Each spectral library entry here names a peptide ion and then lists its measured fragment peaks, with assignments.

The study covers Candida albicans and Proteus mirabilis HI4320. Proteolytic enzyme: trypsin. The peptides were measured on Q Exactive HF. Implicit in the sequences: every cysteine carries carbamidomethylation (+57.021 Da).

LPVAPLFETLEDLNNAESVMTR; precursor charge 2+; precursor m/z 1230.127
<peaks>
2250.087 : 0.05
2149.993 : 0.04
2081.023 : 0.15
2079.988 : 0.39
2078.982 : 0.28
1981.928 : 0.04
1868.868 : 0.14 [y16]
1721.809 : 0.19 [y15]
1704.777 : 0.04 [y15-NH3]
1592.760 : 0.22 [y14]
1491.712 : 0.12 [y13]
1378.626 : 0.25 [y12]
1361.627 : 0.05
1249.583 : 0.26 [y11]
1136.548 : 0.05
1134.557 : 0.35 [y10]
1021.470 : 0.18 [y9]
945.454 : 0.04
908.427 : 0.05
907.435 : 0.10 [y8]
857.408 : 0.07
830.424 : 0.04
793.388 : 0.09 [y7]
722.349 : 0.09 [y6]
701.384 : 0.05 [int(PLFETL)]
683.377 : 0.05
641.327 : 0.04
625.369 : 0.06 [int(PVAPLF)]
593.307 : 0.33 [y5]
591.387 : 0.07 [b6]
588.305 : 0.08 [int(PLFET)]
570.296 : 0.13
563.391 : 0.06 [a6]
558.287 : 0.04
506.279 : 0.08 [y4]
487.255 : 0.24 [int(PLFE)]
478.301 : 0.15 [b5]
459.260 : 0.05
450.308 : 0.09 [a5]
449.313 : 0.05
429.249 : 0.04 [int(APLF)]
407.207 : 0.14 [y3]
401.257 : 0.04
381.250 : 0.48 [b4]
378.166 : 0.07 [int(FET)]
365.218 : 0.05 [int(PVAP)]
360.154 : 0.05 [int(FET-H2O)]
358.212 : 0.23 [int(PLF)]
353.255 : 0.25 [a4]
310.212 : 0.36 [b3]
292.201 : 0.23 [b3-H2O]
282.183 : 0.16 [int(APL)]
277.119 : 0.08 [int(FE)]
276.168 : 0.08 [y2]
268.165 : 0.83 [int(PVA)]
233.165 : 0.05
211.144 : 1.00 [b2]
197.129 : 0.41 [int(PV)]
183.149 : 0.57 [a2]
175.119 : 0.17 [y1]
169.134 : 0.33 [int(PV-CO)]
169.098 : 0.10 [int(AP)]
141.102 : 0.05 [int(AP-CO)]
120.081 : 0.11 [Imm-F]
</peaks>
Certainty: 0.99